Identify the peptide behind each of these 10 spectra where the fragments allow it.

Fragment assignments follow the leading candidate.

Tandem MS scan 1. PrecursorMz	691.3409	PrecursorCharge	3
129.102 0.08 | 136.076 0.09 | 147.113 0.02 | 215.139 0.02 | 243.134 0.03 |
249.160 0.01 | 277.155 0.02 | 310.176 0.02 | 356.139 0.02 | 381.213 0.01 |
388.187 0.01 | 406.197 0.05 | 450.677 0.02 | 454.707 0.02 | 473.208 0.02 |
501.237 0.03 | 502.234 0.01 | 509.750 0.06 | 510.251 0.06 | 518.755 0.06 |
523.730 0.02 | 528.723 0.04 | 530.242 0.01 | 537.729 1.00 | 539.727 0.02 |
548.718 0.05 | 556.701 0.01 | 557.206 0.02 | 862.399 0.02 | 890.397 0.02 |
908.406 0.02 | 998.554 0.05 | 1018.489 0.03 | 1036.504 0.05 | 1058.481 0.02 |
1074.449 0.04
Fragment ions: immonium Y 136.076; y1-18 129.102; y1 147.113
Peptide: M[+15.9949]SDEVVDSNPYSRLMALK selected as M+1 (25%); alternatively MSDEVVDSNPYSRLM[+15.9949]ALK selected as M+1 (15%); alternatively KDVVNSMLSTMEEVQSFK (15%)
Neutral mass: 2071.001 Da (M+1 peak)

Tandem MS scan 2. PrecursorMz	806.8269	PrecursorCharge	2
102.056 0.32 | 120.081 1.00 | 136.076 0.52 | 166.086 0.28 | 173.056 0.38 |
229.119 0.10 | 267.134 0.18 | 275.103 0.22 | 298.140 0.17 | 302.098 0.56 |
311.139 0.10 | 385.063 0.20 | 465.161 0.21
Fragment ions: immonium F 120.081; b3 302.098; immonium Y 136.076; b2 173.056; immonium E 102.056; y1 166.086; b4 465.161; y2 267.134; internal YF 311.139; internal VE 229.119
Peptide: DGEYFVEYDGGNTF (90%)
Modifications: none | Precursor mass error: +1.7 ppm | Cleavages seen: 5 of 13 | Neutral mass: 1611.639 Da

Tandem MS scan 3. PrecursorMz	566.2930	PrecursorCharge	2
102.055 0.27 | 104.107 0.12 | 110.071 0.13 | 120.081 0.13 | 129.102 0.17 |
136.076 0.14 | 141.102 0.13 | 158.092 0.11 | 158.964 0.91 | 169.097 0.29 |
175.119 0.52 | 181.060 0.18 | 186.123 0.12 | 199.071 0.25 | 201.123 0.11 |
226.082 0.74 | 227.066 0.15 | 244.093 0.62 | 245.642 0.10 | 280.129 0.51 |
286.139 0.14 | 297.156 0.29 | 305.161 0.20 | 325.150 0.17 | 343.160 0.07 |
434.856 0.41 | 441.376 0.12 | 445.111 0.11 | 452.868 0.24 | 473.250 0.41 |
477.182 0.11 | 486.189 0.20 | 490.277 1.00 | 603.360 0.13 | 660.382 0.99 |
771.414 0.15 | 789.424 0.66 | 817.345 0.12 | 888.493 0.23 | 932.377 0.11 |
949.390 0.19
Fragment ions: y4 490.277; y6 660.382; b2-18 226.082; y7 789.424; b2 244.093; y1 175.119; y4-17 473.250; internal PA 169.097; a1 102.055; y8 888.493; y2-17 305.161; b3-18 325.150; y7-18 771.414; b2-17 227.066; internal VEG 286.139; y5 603.360; internal PA-28 141.102; immonium F 120.081; y1-17 158.092; b3 343.160
Peptide: ENVEGLPAFR (99%)
Modifications: none | Precursor mass error: -0.5 ppm | Cleavages seen: 6 of 9 | Protein: Lysosome membrane protein 2 (Scarb2, P27615) | Neutral mass: 1130.571 Da

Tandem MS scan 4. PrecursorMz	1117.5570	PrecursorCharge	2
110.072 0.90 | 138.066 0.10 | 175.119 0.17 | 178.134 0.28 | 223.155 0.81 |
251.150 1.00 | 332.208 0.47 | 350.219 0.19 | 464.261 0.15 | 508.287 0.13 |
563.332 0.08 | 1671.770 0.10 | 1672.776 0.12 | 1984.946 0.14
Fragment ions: b2 251.150; immonium H 110.072; a2 223.155; b3-18 332.208; b3 350.219; y1 175.119; b4 464.261; b17-18 1984.946; y4 508.287; y14 isotope 1672.776; y14 1671.770; b5 563.332
Peptide: HLVNVNNGETFQLMELYGR (90%)
Modifications: none | Precursor mass error: +2.0 ppm | Cleavages seen: 6 of 18 | Protein: Alpha-2u globulin (Obp3, Q63213) | Neutral mass: 2233.099 Da

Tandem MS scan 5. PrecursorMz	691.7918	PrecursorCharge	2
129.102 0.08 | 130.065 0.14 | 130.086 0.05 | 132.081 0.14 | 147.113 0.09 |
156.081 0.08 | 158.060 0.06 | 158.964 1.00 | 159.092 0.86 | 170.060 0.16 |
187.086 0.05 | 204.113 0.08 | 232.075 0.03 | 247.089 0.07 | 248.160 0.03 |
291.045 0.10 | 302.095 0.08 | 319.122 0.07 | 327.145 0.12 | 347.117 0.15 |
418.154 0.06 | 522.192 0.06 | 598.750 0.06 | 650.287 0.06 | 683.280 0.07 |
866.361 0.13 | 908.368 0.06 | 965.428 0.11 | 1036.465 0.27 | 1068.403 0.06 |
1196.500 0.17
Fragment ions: immonium W 159.092; y9 1036.465; y10 1196.500; b2 347.117; y7 866.361; y8 965.428; y1 147.113; y1-18 129.102; parent-17^2 683.280; a2 319.122; b3 418.154; y5 650.287; y10^2 598.750; y1-17 130.086; y2 248.160; internal C[+57.0215]A 232.075
Peptide: WC[+57.0215]AVSEHENTK with a sodium ion in place of a proton (+21.982 Da) (unlocalised) (90%)
Neutral mass: 1381.569 Da

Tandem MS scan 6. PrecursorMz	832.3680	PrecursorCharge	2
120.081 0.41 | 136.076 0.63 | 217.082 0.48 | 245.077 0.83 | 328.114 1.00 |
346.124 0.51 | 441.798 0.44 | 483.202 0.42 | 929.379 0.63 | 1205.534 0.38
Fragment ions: nothing assigned
Peptide: no confident match
Neutral mass: 1662.721 Da

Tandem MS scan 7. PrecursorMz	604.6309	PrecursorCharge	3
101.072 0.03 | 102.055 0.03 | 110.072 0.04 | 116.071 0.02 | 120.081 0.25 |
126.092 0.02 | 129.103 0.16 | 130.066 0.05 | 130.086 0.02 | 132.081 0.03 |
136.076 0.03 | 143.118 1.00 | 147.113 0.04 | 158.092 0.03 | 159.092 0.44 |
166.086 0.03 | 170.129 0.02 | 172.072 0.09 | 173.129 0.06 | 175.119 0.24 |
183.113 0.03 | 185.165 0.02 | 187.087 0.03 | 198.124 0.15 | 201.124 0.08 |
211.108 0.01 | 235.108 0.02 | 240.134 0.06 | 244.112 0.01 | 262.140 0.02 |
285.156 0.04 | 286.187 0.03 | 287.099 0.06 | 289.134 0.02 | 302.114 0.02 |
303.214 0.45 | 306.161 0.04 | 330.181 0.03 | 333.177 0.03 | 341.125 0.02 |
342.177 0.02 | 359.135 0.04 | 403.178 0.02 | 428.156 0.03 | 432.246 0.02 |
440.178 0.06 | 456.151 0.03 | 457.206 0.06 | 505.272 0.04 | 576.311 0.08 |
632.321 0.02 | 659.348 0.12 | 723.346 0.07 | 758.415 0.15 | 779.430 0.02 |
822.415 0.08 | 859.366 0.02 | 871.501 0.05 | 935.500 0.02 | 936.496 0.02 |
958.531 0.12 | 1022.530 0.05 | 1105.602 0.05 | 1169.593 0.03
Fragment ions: a1 143.118; y2 303.214; immonium W 159.092; immonium F 120.081; y1 175.119; y7-64 758.415; y6-64 659.348; y9-64 958.531; internal NG 172.072; y7 822.415; internal SI 201.124; y5 576.311; y6 723.346; internal NGD 287.099; b4 457.206; internal SI-28 173.129; b4-17 440.178; y9 1022.530; y8-64 871.501; y10-64 1105.602; internal GDW 359.135; b2 285.156; y4 505.272; y10 1169.593; y1-17 158.092; internal SI-18 183.113; y2-17 286.187; internal DW 302.114; y8 isotope 936.496; internal FS 235.108; y8 935.500; b3 342.177
Peptide: [+57.0215]-LNGDWFSIVM[+15.9949]ASDKR (70%)
Neutral mass: 1810.871 Da

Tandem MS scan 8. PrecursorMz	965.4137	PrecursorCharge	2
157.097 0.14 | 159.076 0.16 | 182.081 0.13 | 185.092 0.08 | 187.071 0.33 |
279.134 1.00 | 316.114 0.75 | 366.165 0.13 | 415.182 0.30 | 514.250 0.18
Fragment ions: y2 279.134; b3 316.114; b2 187.071; b4 415.182; b5 514.250; a2 159.076; internal SP-28 157.097; y1 182.081; y3 366.165; internal SP 185.092
Peptide: DAEVVLC[+57.0215]GGTESMSQSPY (90%)
Modifications: carbamidomethylation on C7 | Precursor mass error: -0.2 ppm | Cleavages seen: 7 of 17 | Protein: 3-ketoacyl-CoA thiolase, mitochondrial (Acaa2, P13437) | Neutral mass: 1928.813 Da

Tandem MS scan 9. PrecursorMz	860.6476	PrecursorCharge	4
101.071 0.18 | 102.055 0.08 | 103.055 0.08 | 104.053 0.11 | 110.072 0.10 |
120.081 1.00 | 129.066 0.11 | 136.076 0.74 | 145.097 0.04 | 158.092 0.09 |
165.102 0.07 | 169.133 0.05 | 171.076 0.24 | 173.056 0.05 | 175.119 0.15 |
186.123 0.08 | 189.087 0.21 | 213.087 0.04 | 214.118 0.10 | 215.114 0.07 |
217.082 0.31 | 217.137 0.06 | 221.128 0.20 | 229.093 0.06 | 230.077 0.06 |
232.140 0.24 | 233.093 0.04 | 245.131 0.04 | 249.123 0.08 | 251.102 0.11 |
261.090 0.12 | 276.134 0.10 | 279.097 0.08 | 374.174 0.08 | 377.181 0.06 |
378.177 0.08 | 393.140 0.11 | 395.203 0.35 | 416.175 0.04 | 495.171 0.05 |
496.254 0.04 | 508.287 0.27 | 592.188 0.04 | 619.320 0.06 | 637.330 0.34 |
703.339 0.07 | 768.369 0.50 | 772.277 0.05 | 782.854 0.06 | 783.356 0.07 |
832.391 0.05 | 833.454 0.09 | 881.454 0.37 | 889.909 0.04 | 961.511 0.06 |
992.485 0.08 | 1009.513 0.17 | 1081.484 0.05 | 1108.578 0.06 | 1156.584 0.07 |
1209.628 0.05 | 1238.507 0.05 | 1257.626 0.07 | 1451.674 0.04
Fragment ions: immonium F 120.081; immonium Y 136.076; y6 768.369; y7 881.454; y3 395.203; y5 637.330; b2 217.082; y4 508.287; y2 232.140; a2 189.087; internal TF-28 221.128; immonium Q 101.071; y8 1009.513; y1 175.119; internal ME 261.090; immonium M 104.053; internal DY-28 251.102; internal YDN 393.140; internal FQ 276.134; immonium H 110.072; internal VN 214.118; y1-17 158.092; internal DY 279.097; internal LME 374.174; y8-17 992.485; internal TF 249.123; y3-17 378.177; immonium E 102.055; internal VN-28 186.123; y2-17 215.114; y9 1156.584; y10 1257.626; y5-18 619.320; internal NYV 377.181; internal LM-28 217.137; internal DN 230.077; b4 495.171; internal N[+0.9840]G 173.056; b10-64 1238.507; b6 772.277; b5-17 592.188; internal ME-28 233.093; y8-18^2 496.254; internal LM 245.131
Peptide: TDYDNYVM[+15.9949]FHHVNVKN[+0.9840]GETFQLMELYGR selected as M+2 (70%); alternatively TDYDNYVM[+15.9949]FHHVN[+0.9840]VKNGETFQLMELYGR selected as M+2 (15%); alternatively TDYDNYVM[+15.9949]FHHVNVKNGETFQLMELYGR selected as M+3 (5%)
Protein: Lipocalin/cytosolic fatty-acid binding domain-containing protein (A0ABK0L668) | Neutral mass: 3438.561 Da (M+2 peak)

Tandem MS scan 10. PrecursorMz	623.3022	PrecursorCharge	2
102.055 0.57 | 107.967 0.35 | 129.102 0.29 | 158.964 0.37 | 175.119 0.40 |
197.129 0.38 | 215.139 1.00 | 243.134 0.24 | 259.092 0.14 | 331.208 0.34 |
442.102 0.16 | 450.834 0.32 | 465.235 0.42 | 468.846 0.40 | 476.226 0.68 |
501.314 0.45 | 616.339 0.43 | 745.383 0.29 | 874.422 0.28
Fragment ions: a2 215.139; a1 102.055; y5 501.314; y6 616.339; y1 175.119; y3 331.208; y7 745.383; y8 874.422; b2 243.134; internal EE 259.092
Peptide: ELEEEDAVGVR (99%)
Modifications: none | Precursor mass error: +1.1 ppm | Cleavages seen: 7 of 10 | Neutral mass: 1244.590 Da

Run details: Sample species: Rattus norvegicus. The peptides come from proteins digested with trypsin.